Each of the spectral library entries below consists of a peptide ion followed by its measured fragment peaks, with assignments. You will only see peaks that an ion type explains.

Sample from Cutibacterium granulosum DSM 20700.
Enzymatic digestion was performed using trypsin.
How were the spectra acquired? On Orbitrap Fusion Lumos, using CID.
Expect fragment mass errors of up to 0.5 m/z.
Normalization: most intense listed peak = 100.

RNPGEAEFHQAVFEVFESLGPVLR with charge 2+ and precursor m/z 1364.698
526.30: 17 "a5";
541.54: 33 "y5";
554.32: 38 "b5";
555.28: 15 "b5 isotope";
654.45: 17 "y6";
737.33: 18 "b7-NH3";
741.58: 100 "y7";
742.44: 47 "y7 isotope";
754.45: 56 "b7";
755.32: 28 "b7 isotope";
846.30: 20 "y15++";
870.57: 19 "y8";
1116.77: 45 "y10";
1117.66: 31 "y10 isotope";
1392.95: 86 "y12";
1394.04: 31 "y12 isotope";
1483.72: 28 "b13";
1484.74: 17 "b13 isotope";
1491.88: 17 "y13";
1562.83: 45 "y14";
1564.00: 48 "y14 isotope";
1612.82: 33 "b14";
1613.75: 36 "b14 isotope";
1673.94: 21 "y15-NH3";
1828.12: 26 "y16";
1829.09: 24 "y16 isotope";
1958.10: 27 "y17-NH3";
1975.14: 41 "y17";
1988.07: 29 "b17"
Chance of being right: 99%

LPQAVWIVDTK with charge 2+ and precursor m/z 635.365
211.12: 9 "b2";
248.18: 48 "y2";
321.15: 3 "b3-H2O";
339.14: 9 "b3";
363.09: 22 "y3";
382.26: 6 "a4";
410.19: 16 "b4";
411.05: 3 "b4 isotope";
462.28: 24 "y4";
463.38: 2 "y4 isotope";
481.34: 10 "a5";
492.27: 5 "b5-NH3";
509.30: 34 "b5";
510.25: 7 "b5 isotope";
521.40: 14 "y9-H2O++";
530.25: 10 "y9++";
575.36: 26 "y5";
576.48: 8 "y5 isotope";
579.05: 100 "y10++";
626.62: 16 "prec-H2O++";
695.47: 20 "b6";
696.45: 3 "b6 isotope";
761.45: 93 "y6";
762.54: 25 "y6 isotope";
808.52: 10 "b7";
809.63: 5 "b7 isotope";
860.56: 31 "y7";
861.60: 20 "y7 isotope";
907.57: 15 "b8";
908.76: 7 "b8 isotope";
931.64: 43 "y8";
932.63: 15 "y8 isotope";
1022.62: 49 "b9";
1023.61: 19 "b9 isotope";
1042.59: 9 "y9-NH3";
1059.61: 36 "y9";
1060.75: 14 "y9 isotope";
1105.63: 2 "b10-H2O";
1156.71: 3 "y10"
Chance of being right: 99%

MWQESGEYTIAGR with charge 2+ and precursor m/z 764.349
232.10: 19 "y2";
290.10: 23 "a2";
303.27: 58 "y3";
318.15: 55 "b2";
416.24: 47 "y4";
446.14: 42 "b3";
447.18: 12 "b3 isotope";
517.30: 78 "y5";
518.38: 15 "y5 isotope";
575.18: 57 "b4";
634.22: 10 "a5";
644.30: 13 "b5-H2O";
645.30: 15 "b5-NH3";
662.22: 43 "b5";
680.40: 48 "y6";
681.27: 20 "y6 isotope";
698.94: 29 "y12++";
719.20: 18 "b6";
720.15: 9 "b6 isotope";
755.09: 55 "prec-H2O++";
809.51: 21 "y7";
848.42: 27 "b7";
866.54: 83 "y8";
867.49: 35 "y8 isotope";
953.61: 93 "y9";
954.60: 43 "y9 isotope";
1011.40: 27 "b8";
1012.36: 9 "b8 isotope";
1082.54: 100 "y10";
1083.55: 50 "y10 isotope";
1094.49: 9 "b9-H2O";
1112.56: 13 "b9";
1207.59: 28 "b10-H2O";
1208.59: 12 "b10-H2O isotope";
1210.68: 81 "y11";
1211.62: 43 "y11 isotope";
1225.60: 33 "b10";
1226.61: 10 "b10 isotope";
1296.62: 28 "b11";
1297.56: 10 "b11 isotope"
Chance of being right: 99%

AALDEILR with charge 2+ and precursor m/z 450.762
143.06: 18 "b2";
175.05: 21 "y1";
256.14: 26 "b3";
288.21: 19 "y2";
371.20: 20 "b4";
372.21: 6 "b4 isotope";
379.72: 33 "y6++";
401.29: 19 "y3";
402.33: 6 "y3 isotope";
441.94: 25 "prec-H2O++";
500.23: 13 "b5";
501.20: 2 "b5 isotope";
530.34: 30 "y4";
531.40: 13 "y4 isotope";
595.41: 3 "b6-H2O";
613.27: 14 "b6";
614.36: 6 "b6 isotope";
645.40: 93 "y5";
646.38: 37 "y5 isotope";
726.43: 16 "b7";
758.51: 100 "y6";
759.45: 49 "y6 isotope";
829.58: 2 "y7"
Chance of being right: 99%